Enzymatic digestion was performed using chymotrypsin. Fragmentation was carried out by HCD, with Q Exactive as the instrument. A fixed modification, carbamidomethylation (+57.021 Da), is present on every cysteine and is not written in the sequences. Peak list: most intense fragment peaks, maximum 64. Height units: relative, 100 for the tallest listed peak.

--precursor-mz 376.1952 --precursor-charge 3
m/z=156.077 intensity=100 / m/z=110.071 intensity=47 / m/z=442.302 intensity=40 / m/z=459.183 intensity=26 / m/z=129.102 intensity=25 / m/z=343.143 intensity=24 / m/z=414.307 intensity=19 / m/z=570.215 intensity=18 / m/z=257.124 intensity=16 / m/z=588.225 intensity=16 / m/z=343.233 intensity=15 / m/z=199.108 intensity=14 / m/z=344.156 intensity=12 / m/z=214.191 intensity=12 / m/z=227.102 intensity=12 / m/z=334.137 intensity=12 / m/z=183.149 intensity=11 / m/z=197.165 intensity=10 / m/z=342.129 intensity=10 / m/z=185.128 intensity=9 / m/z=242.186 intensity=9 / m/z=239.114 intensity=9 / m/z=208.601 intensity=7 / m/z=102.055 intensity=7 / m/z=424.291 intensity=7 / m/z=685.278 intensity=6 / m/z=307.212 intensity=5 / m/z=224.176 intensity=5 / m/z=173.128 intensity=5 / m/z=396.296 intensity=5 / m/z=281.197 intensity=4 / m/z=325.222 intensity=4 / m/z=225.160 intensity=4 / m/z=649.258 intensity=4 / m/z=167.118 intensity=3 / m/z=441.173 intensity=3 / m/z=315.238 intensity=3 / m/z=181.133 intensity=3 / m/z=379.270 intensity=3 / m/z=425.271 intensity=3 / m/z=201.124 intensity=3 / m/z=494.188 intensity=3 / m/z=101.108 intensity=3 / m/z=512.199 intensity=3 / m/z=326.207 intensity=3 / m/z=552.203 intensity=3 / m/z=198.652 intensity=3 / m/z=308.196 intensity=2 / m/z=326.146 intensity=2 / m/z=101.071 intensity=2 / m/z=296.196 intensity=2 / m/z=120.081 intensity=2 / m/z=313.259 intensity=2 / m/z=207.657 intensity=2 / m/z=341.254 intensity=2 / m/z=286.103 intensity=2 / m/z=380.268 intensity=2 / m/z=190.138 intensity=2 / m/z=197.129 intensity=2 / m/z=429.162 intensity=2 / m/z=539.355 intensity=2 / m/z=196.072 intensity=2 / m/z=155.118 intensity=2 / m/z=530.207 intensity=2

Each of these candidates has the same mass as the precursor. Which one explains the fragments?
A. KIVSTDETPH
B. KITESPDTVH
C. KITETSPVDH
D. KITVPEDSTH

The answer is D.

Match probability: 99%
Marked peaks: a1 at 101.108, immonium E at 102.055, immonium H at 110.071, y1 at 156.077, int(TV-CO) at 173.128, int(VP) at 197.129, int(PE-CO) at 199.108, int(TV) at 201.124, a2 at 214.191, b2-H2O at 224.176, b2-NH3 at 225.160, int(PE) at 227.102, y2-H2O at 239.114, b2 at 242.186, y2 at 257.124, a3 at 315.238, b3-H2O at 325.222, y3-H2O at 326.146, b3-NH3 at 326.207, y6-H2O^2 at 334.137, int(PED) at 342.129, y6^2 at 343.143, b3 at 343.233, y3 at 344.156, a4 at 414.307, b4-H2O at 424.291, b4-NH3 at 425.271, int(PEDS) at 429.162, y4-H2O at 441.173, b4 at 442.302, y4 at 459.183, int(PEDST) at 530.207, b5 at 539.355, y5-H2O at 570.215, y5 at 588.225, y6 at 685.278